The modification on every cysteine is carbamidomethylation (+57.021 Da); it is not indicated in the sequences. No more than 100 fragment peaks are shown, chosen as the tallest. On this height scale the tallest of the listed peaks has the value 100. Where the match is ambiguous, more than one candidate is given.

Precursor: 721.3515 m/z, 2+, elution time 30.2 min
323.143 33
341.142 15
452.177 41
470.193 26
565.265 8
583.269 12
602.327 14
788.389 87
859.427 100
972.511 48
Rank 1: [Gln->pyro-Glu]-QAGTELAGENALER
Chance of being right: 0.90
Competing matches: n/a
PTMs: cyclisation to pyroglutamate on the N-terminus
Formula: C59H96N18O24
Monoisotopic mass: 1440.6845 Da
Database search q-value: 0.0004
Observed mass: 1440.688 Da
Order taken from the database: Q1-T4, G8-E9, N10-R14
Fragment annotation:
341.142  b4
452.177  b5-H2O
470.193  b5
565.265  b6-H2O
583.269  b6
602.327  y5
788.389  y7
859.427  y8
972.511  y9

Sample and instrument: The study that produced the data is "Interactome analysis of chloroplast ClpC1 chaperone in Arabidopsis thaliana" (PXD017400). The biological source of the sample is Arabidopsis thaliana. Conditions of this sample: material: rosette leaf, StrepTactin affinity eluate. Proteins were proteolysed with trypsin. Spectra from Q Exactive.